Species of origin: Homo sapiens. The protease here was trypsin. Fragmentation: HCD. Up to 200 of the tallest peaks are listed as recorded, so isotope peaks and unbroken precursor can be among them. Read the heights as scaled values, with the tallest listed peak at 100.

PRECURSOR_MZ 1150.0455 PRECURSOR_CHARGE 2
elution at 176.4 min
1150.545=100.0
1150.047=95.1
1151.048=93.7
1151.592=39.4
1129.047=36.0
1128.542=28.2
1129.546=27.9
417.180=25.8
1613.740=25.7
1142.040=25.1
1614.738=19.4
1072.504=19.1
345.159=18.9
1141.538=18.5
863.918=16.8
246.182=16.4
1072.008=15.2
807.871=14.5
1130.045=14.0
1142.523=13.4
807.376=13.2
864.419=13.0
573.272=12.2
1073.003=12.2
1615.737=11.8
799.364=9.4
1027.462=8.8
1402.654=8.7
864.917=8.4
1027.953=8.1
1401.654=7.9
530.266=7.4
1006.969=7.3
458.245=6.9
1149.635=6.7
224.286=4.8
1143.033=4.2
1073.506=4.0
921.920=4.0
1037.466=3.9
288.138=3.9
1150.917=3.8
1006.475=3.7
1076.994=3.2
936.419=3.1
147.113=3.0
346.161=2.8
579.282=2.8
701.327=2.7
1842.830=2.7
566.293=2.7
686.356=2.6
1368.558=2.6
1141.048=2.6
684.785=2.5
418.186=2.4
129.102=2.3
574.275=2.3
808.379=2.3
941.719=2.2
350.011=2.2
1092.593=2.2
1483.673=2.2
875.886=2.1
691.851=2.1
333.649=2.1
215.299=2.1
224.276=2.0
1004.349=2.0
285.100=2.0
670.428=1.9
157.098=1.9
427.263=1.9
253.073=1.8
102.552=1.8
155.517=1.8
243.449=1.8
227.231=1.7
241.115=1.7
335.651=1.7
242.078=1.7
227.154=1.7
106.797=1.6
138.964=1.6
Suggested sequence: (carb)-IMGLDLPDGGHLTHGYMSDVK
Conf.: 0.99
Modifications: carbamylation on the N-terminus
Protein: Serine hydroxymethyltransferase, mitochondrial (SHMT2, P34897)
Position in protein: 161-181
Protein's organism: Homo sapiens
Neutral mass: 2298.076 Da
Stretches of unproven order: P7-D8, G9-L12, G15-Y16, M17-D19
Assignments:
147.113	y1
246.182	y2
579.282	y5
799.364	y7
936.419	y8
1037.466	y9
1401.654	y13
701.327	y13++
1613.740	y15
807.376	y15++
863.918	y16++
1006.475	y19++
1072.008	y20++
157.098	b1
288.138	b2
345.159	b3
458.245	b4
573.272	b5
686.356	b6
1027.462	b19++
1076.994	b20++
129.102	a1
1141.048	parent-H2O++
1141.538	parent-NH3++
1150.047	parent++
417.180	int. MGLD
346.161	b3 iso1
418.186	int. MGLD iso1
574.275	b5 iso1
807.871	y15++ iso1
808.379	y15++ iso2
864.419	y16++ iso1
864.917	y16++ iso2
1006.969	y19++ iso1
1072.504	y20++ iso1
1073.003	y20++ iso2
1073.506	y20++ iso3
1142.040	parent-NH3++ iso1
1150.545	parent++ iso1
1151.048	parent++ iso2
1402.654	y13 iso1
1614.738	y15 iso1
1615.737	y15 iso2